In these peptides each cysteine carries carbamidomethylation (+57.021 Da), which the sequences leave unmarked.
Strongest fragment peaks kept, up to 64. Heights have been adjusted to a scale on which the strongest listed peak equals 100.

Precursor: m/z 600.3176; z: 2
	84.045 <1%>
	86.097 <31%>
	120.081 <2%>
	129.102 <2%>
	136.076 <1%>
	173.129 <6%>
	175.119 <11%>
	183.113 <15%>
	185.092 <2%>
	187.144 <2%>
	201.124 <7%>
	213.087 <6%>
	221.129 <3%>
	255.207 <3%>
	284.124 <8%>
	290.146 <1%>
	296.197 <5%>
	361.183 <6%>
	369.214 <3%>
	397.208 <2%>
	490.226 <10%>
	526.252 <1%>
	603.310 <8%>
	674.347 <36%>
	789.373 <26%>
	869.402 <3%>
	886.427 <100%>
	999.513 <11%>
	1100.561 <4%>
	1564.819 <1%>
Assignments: 175.119 = y1 +R; 290.146 = y2 +D; 361.183 = y3 +A; 490.226 = y4 +E; 603.310 = y5 +I; 674.347 = y6 +A; 789.373 = y7 +D; 886.427 = y8 +P; 999.513 = y9 +L; 1100.561 = y10 +T; 201.124 = b2 +VT; 869.402 = y8-NH3; 183.113 = b2-H2O; 296.197 = b3-H2O; 173.129 = a2; 185.092 = int PD-CO; 213.087 = int PD; 284.124 = int PDA; 397.208 = int LPDA; 526.252 = int PDAIE; 84.045 = imm. E-H2O; 86.097 = imm. L/I
Proposed sequence: VTLPDAIEADR
Chance of being right: 50%
Alternative assignments: VTLPDALEADR [50%]
I/L variants: identical fragment masses.

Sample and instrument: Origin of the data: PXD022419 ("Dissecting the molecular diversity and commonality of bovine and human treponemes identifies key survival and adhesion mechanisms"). The sample: organism: Treponema phagedenis; material: cell pellet. The protease here was trypsin. Acquisition instrument: Q Exactive.